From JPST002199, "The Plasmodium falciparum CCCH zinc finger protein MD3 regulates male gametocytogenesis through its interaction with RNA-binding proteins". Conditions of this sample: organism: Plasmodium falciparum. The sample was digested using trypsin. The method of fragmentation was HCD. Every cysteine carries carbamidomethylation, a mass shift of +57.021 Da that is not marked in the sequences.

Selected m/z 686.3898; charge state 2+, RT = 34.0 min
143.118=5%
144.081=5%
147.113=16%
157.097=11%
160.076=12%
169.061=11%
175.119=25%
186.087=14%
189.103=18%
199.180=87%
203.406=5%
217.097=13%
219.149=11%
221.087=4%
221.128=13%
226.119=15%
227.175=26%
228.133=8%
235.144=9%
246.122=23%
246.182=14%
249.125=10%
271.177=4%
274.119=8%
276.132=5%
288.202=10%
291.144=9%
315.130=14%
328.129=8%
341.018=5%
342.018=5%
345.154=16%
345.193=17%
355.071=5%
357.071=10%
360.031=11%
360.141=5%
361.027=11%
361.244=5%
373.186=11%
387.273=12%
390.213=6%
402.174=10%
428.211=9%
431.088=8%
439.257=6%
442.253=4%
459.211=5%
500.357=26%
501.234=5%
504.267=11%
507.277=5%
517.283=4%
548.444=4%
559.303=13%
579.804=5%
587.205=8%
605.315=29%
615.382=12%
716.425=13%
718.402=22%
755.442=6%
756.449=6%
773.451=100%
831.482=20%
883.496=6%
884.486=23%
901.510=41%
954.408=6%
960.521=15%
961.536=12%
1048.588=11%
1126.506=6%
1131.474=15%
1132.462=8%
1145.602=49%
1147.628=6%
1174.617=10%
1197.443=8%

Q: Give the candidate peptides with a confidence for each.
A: LIGQEIITEEVK [near certain, 99%]

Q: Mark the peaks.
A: y1+ = 147.113 | a2+ = 199.180 | b2+ = 227.175 | y2+ = 246.182 | internal-GQE = 315.130 | internal-TEE = 360.141 | internal-IGQE = 428.211 | internal-TEEV = 459.211 | y4+ = 504.267 | y5+ = 605.315 | y6+ = 718.402 | y7+ = 831.482 | y8+ = 960.521 | y10+ = 1145.602

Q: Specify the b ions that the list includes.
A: b2.